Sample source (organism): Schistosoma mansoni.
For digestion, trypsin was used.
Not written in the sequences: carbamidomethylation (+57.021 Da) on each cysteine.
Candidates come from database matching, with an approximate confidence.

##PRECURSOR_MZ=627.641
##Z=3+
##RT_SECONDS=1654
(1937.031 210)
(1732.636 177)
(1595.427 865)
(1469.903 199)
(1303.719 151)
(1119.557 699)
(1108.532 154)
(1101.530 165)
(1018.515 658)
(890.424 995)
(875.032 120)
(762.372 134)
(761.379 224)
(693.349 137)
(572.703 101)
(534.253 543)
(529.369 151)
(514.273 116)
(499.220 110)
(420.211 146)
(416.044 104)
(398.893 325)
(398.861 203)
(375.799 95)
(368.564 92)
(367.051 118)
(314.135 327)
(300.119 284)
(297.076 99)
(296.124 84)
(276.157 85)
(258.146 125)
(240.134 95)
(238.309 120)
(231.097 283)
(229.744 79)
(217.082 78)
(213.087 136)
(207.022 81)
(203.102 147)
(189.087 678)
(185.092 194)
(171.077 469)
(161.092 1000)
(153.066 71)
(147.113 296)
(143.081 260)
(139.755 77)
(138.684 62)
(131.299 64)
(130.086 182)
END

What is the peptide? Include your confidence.
TSETTELTKENINGSEK
How sure: 99%
Competing matches: none close

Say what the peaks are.
ion	m/z
y1-NH3	130.086
y1	147.113
a2	161.092
b2-H2O	171.077
internal TT-H2O	185.092
b2	189.087
internal TT	203.102
internal ET-H2O	213.087
internal SE	217.082
internal ET	231.097
y2-H2O	258.146
y2	276.157
b3-H2O	300.119
y4	420.211
y5	534.253
y7	761.379
y8	890.424
y9	1018.515
y10	1119.557